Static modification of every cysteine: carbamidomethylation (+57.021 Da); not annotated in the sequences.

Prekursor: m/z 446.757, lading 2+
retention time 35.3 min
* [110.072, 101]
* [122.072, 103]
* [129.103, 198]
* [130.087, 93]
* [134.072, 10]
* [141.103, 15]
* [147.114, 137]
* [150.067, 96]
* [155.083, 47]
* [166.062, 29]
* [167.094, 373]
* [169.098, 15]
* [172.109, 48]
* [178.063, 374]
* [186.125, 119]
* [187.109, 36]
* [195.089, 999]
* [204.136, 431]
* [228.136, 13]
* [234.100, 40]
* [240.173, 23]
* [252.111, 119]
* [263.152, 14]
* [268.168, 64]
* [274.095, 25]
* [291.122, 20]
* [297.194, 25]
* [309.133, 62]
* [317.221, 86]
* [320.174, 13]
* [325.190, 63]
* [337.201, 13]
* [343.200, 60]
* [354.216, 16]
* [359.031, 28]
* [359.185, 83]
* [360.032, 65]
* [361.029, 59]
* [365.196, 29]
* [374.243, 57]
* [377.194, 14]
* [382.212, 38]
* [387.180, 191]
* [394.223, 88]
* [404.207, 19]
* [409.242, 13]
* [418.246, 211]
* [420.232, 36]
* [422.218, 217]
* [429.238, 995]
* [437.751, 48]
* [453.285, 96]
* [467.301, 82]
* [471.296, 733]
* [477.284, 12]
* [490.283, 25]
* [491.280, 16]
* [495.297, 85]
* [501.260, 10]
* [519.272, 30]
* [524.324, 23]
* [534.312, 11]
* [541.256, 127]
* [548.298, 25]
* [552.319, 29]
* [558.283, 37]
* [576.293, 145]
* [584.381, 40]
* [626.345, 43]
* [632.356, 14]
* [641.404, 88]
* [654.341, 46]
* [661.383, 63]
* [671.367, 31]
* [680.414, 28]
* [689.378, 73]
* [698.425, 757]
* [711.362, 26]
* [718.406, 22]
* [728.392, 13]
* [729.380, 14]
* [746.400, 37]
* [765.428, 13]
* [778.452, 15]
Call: GHGGLPGLGK (prob. 99%)
PTMs: none
Theoretical neutral mass: 891.4926 Da
Share of listed intensity explained: 65%
Protein: Myosin light chain kinase 3 (MYLK3, Q32MK0)
Measured neutral mass: 891.499 Da
Matched peaks: 110.072 immonium H; 129.103 y1-H2O; 130.087 y1-NH3; 147.114 y1; 155.083 int. PG; 167.094 a2; 186.125 y2-H2O; 187.109 y2-NH3; 195.089 b2; 204.136 y2; 228.136 int. GGL; 234.100 b3-H2O; 252.111 b3; 268.168 int. GLP; 291.122 b4-H2O; 309.133 b4; 317.221 y3; 325.190 int. GGLP; 365.196 int. HGGL; 374.243 y4; 394.223 a5; 404.207 b5-H2O; 418.246 y9^2; 422.218 b5; 437.751 precursor-H2O^2; 471.296 y5; 491.280 a6; 501.260 b6-H2O; 519.272 b6; 548.298 a7; 558.283 b7-H2O; 576.293 b7; 584.381 y6; 641.404 y7; 661.383 a8; 671.367 b8-H2O; 689.378 b8; 698.425 y8; 718.406 a9; 728.392 b9-H2O; 746.400 b9

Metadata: This one is from Homo sapiens. Acquired with HCD fragmentation.